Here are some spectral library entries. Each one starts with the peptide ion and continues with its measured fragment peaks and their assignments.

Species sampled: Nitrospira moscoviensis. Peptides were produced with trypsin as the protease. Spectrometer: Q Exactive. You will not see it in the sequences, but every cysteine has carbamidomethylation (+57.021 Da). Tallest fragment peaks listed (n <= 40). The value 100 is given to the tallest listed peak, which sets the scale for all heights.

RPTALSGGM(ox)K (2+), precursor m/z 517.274
BEGIN PEAKS
(72.081) 3
(72.646) 5
(84.081) 20 imm K-NH3
(86.097) 4 imm L/I
(110.071) 5
(112.087) 3 imm R-NH3
(129.102) 36 y1-H2O+
(129.112) 2 a1+
(130.086) 11 y1-NH3+
(147.112) 18 y1+
(157.108) 8
(175.119) 3
(212.139) 2
(230.149) 5 y2-CH4SO+
(239.113) 4
(287.170) 2 y3-CH4SO+
(294.146) 3 y2+
(333.189) 4 b7-H2O++
(344.189) 3 y4-CH4SO+
(407.224) 3
(431.222) 2 y5-CH4SO+
(455.751) 5
(463.264) 2
(476.269) 14
(485.275) 100 prec-CH4SO++
(498.247) 2
(508.267) 2 prec-H2O++
(508.759) 2 prec-NH3++
(511.331) 2 a5+
(539.324) 3 b5+
(626.361) 2 b6+
(683.380) 4 b7+
(712.397) 3
(740.402) 15 b8+
(795.438) 8
(813.443) 5 y9-CH4SO+
(823.431) 8
(841.450) 6
(887.425) 3
(910.489) 2
END PEAKS
Confidence in the match: 99%

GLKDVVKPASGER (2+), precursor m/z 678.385
BEGIN PEAKS
(113.870) 10
(129.102) 72
(134.547) 9
(143.118) 14 a2+
(147.575) 7
(156.755) 8
(158.092) 18 y1-NH3+
(161.249) 8
(175.118) 100 y1+
(197.113) 8
(217.660) 8
(221.379) 8
(258.123) 34
(273.118) 15
(321.153) 12
(376.578) 8
(379.236) 9
(404.158) 26
(414.232) 26 b4+
(513.298) 14 b5+
(616.303) 47 y6+
(661.265) 11
(744.397) 19 y7+
(843.458) 38 y8+
(942.518) 24 y9+
(1057.543) 19 y10+
(1201.737) 10
END PEAKS
Confidence in the match: 99%